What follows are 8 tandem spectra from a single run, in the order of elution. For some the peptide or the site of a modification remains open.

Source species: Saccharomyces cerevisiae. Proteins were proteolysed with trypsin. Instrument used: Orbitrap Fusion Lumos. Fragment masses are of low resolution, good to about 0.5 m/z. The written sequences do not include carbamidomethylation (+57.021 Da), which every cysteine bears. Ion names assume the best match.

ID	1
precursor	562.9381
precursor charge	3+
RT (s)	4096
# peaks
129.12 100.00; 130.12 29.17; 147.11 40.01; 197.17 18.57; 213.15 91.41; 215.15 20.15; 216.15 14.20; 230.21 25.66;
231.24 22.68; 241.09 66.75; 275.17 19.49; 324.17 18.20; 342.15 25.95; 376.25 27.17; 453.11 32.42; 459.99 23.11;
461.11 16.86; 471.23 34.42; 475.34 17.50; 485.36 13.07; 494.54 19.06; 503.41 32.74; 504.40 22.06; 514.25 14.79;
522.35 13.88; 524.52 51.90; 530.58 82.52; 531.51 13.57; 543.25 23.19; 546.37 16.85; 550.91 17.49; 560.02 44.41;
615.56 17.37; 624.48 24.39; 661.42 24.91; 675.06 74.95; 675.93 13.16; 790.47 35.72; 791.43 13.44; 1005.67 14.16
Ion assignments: 147.11 -> y1 +K; 275.17 -> y2 +K; 376.25 -> y3 +T; 475.34 -> y4 +V; 546.37 -> y5 +A; 661.42 -> y6 +D; 790.47 -> y7 +E; 459.99 -> y8²⁺ +K; 1005.67 -> y9 +S; 503.41 -> y9²⁺; 560.02 -> y10²⁺ +L; 624.48 -> y11²⁺ +E; 675.06 -> y12²⁺ +T; 129.12 -> y1-H2O; 550.91 -> y10-H2O²⁺; 615.56 -> y11-H2O²⁺; 241.09 -> b2-H3PO4; 342.15 -> b3-H3PO4; 471.23 -> b4-H3PO4; 522.35 -> b9-H3PO4²⁺; 530.58 -> precursor-H3PO4³⁺; 791.43 -> y7 M+1
Putative IDs:
1. [+42.0106]-S[+79.9663]ETELSKEDAVTKK (0.95)
Mass error: +9.7 ppm
Matched intensity: 63%
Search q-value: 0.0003

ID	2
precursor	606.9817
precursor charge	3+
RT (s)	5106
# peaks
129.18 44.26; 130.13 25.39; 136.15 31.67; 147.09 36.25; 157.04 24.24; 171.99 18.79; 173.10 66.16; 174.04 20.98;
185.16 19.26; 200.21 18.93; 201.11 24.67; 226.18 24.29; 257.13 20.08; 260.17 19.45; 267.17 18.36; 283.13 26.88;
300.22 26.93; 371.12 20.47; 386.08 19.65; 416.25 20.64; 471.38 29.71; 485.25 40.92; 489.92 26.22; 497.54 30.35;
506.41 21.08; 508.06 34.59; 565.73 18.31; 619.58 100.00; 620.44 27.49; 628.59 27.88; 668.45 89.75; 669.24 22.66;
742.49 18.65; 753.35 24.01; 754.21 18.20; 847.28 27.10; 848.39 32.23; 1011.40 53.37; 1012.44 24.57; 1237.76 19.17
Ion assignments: 147.09 -> y1 +K; 260.17 -> y2 +L; 485.25 -> y4 +PQ; 742.49 -> y6 +RT; 668.45 -> y11²⁺; 171.99 -> b2 +NG; 300.22 -> b3 +Q; 371.12 -> b4 +A; 129.18 -> y1-H2O; 1237.76 -> y11-H3PO4; 283.13 -> b3-NH3; 619.58 -> y10²⁺ or y11-H3PO4²⁺
Putative IDs:
1. NGQAIPS[+79.9663]SLERTPQLK (0.90)
2. NGQAIPSS[+79.9663]LERTPQLK (0.05)
Too few site-determining ions to place the modification firmly.
Mass error: +10.8 ppm
Matched intensity: 38%

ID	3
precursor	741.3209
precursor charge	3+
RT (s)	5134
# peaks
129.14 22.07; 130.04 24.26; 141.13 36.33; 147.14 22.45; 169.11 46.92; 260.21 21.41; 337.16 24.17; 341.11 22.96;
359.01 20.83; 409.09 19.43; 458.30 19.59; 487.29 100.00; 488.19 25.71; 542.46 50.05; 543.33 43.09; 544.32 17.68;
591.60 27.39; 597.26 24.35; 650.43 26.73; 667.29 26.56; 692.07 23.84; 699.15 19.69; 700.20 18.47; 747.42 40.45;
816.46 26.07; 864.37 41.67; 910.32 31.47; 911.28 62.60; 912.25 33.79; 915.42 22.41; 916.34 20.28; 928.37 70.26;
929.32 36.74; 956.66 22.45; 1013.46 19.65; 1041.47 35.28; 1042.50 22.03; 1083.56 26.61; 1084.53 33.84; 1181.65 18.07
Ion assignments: 147.14 -> y1 +K; 487.29 -> y4 +PNE; 650.43 -> y5 +Y; 747.42 -> y6 +P; 1013.46 -> y8 +VS[+79.9663]; 1084.53 -> y9 +A; 1181.65 -> y10 +P; 591.60 -> y10²⁺; 928.37 -> b8; 1041.47 -> b9 +L; 129.14 -> y1-H2O; 816.46 -> y7-H3PO4; 915.42 -> y8-H3PO4; 1083.56 -> y10-H3PO4; 667.29 -> b6-NH3; 910.32 -> b8-H2O; 542.46 -> y10-H3PO4²⁺ or y9²⁺; 488.19 -> y4 M+1; 929.32 -> b8 M+1; 1042.50 -> b9 M+1
Putative IDs:
1. QTHSDDEDLPAVS[+79.9663]PYPNEK (0.99)
Mass error: +8.8 ppm
Matched intensity: 55%
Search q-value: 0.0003

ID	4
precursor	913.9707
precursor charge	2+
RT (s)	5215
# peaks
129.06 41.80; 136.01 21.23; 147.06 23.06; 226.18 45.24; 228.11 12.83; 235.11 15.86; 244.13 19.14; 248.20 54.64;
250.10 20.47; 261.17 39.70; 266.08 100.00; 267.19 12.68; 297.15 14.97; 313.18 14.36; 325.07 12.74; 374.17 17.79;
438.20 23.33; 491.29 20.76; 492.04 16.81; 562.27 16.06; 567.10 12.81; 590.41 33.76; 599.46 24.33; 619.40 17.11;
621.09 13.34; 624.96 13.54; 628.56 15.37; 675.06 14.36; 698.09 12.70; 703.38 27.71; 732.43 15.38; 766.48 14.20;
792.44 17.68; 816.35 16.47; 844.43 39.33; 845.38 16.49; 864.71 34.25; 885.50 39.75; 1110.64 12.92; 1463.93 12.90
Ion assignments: 147.06 -> y1 +K; 261.17 -> y2 +N; 374.17 -> y3 +I; 619.40 -> y6 +SSA; 844.43 -> y8 +PQ; 129.06 -> b2 +GA; 266.08 -> b3 +H; 491.29 -> b6 +PGA; 590.41 -> b7 +V; 703.38 -> b8 +L; 816.35 -> b9 +L; 244.13 -> y2-NH3; 1463.93 -> y15-H3PO4; 732.43 -> y15-H3PO4²⁺; 248.20 -> b3-H2O; 1110.64 -> b12-H3PO4; 599.46 -> b13-H3PO4²⁺; 562.27 -> a7; 492.04 -> b11-H3PO4²⁺ or b10²⁺; 885.50 -> b10-H3PO4 or y17²⁺; 864.71 -> precursor-H3PO4²⁺; 845.38 -> y8 M+1
Putative IDs:
1. GAHPGAVLLS[+79.9663]PQSSAINK (0.99)
Mass error: +9.9 ppm
Matched intensity: 68%
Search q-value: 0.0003

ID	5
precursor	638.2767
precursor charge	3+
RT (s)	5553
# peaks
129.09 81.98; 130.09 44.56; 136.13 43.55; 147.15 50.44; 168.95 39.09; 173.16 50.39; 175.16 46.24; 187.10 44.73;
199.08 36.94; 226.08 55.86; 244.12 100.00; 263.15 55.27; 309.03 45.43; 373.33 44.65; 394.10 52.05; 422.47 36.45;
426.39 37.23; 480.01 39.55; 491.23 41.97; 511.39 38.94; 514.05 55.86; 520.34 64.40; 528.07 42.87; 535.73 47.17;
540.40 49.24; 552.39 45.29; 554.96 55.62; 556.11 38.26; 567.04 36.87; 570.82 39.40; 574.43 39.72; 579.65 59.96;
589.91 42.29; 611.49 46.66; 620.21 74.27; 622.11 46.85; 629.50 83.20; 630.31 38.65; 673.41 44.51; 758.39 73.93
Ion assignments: 147.15 -> y1 +K; 629.50 -> y5; 758.39 -> y6 +E; 129.09 -> y1-H2O; 244.12 -> b2 or y2; 136.13 -> immonium Y; 630.31 -> y5 M+1
Putative IDs:
1. ENT[+79.9663]LSSS[+79.9663]YLEEQKPK (0.25)
2. ENT[+79.9663]LS[+79.9663]SSYLEEQKPK (0.15)
3. ENTLS[+79.9663]SS[+79.9663]YLEEQKPK (0.15)
4. ENT[+79.9663]LSS[+79.9663]SYLEEQKPK (0.10)
5. anything else (0.35)
Too few site-determining ions to place the modification firmly.

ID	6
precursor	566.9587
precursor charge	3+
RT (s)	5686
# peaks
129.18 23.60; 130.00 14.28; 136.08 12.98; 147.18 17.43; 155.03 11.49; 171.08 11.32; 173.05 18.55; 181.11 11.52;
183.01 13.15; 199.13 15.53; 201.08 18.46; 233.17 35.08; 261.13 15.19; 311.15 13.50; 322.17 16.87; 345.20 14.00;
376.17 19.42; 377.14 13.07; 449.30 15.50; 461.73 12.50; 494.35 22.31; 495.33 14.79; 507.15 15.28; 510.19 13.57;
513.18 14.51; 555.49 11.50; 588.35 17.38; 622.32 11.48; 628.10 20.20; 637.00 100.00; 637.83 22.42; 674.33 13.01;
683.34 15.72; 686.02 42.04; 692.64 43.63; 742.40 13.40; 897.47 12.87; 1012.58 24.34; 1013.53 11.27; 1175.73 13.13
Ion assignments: 147.18 -> y1 +K; 345.20 -> y3 +PT; 686.02 -> y11²⁺; 201.08 -> b2 +LS; 129.18 -> y1-H2O; 683.34 -> y6-H3PO4; 897.47 -> y8-H3PO4; 449.30 -> y8-H3PO4²⁺; 1012.58 -> y9-H3PO4; 588.35 -> y10-H3PO4²⁺; 183.01 -> b2-H2O; 311.15 -> b3-H2O; 173.05 -> a2 or y3²⁺; 637.00 -> y11-H3PO4²⁺ or y10²⁺; 136.08 -> immonium Y; 1013.53 -> y9-H3PO4 M+1
Putative IDs:
1. LSQPYDTLLRS[+79.9663]PTK (0.95)
Mass error: +9.0 ppm
Matched intensity: 48%
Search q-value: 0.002

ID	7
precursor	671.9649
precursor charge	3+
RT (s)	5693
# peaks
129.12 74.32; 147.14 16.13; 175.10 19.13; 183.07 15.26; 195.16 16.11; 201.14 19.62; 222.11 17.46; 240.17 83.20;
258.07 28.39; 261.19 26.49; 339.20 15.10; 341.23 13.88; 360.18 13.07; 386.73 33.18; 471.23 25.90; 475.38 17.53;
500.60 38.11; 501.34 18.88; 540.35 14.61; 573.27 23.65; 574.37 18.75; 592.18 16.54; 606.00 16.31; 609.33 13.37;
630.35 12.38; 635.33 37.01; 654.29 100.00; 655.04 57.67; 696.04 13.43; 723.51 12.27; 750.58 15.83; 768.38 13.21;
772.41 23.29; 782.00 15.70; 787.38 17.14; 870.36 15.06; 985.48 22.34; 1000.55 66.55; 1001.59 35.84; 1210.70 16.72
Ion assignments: 175.10 -> y1 +R; 635.33 -> y5; 772.41 -> y6 +H; 386.73 -> y6²⁺; 1000.55 -> y8 +PM; 500.60 -> y8²⁺; 1210.70 -> y10 +PL; 606.00 -> y10²⁺; 654.29 -> y11²⁺ +P; 258.07 -> b2 +EK; 471.23 -> y4-NH3; 696.04 -> y12-H3PO4²⁺; 240.17 -> b2-H2O; 341.23 -> b3-H3PO4; 609.33 -> b5-H3PO4; 870.36 -> y14-NH3²⁺ or y14-H2O²⁺; 1001.59 -> y8 M+1
Putative IDs:
1. EKT[+79.9663]ST[+79.9663]PPLPMHFNAQR (0.50)
2. EKTS[+79.9663]T[+79.9663]PPLPMHFNAQR (0.45)
Too few site-determining ions to place the modification firmly.

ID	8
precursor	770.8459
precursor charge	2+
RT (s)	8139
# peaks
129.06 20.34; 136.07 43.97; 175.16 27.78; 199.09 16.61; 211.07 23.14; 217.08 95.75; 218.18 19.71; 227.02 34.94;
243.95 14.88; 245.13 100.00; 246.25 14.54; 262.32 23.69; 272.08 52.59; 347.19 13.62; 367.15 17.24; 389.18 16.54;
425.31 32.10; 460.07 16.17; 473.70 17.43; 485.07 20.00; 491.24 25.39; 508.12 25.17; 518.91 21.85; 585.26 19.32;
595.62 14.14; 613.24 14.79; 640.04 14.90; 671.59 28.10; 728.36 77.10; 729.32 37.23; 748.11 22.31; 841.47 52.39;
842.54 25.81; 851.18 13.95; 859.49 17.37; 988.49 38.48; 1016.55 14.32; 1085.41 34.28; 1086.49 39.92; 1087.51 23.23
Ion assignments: 175.16 -> y1 +R; 262.32 -> y2 +S; 425.31 -> y3 +Y; 1086.49 -> y8; 245.13 -> b2 +ED; 728.36 -> y6-H3PO4; 841.47 -> y7-H3PO4; 988.49 -> y8-H3PO4; 640.04 -> y10-H2O²⁺; 227.02 -> b2-H2O; 585.26 -> b5-NH3; 217.08 -> a2; 136.07 -> immonium Y; 729.32 -> y6-H3PO4 M+1; 842.54 -> y7-H3PO4 M+1; 1087.51 -> y8 M+1
Putative IDs:
1. EDLPFIGYT[+79.9663]YSR (0.90)
2. EDLPFIGYTYS[+79.9663]R (0.10)
Too few site-determining ions to place the modification firmly.
Mass error: +8.2 ppm
Matched intensity: 58%
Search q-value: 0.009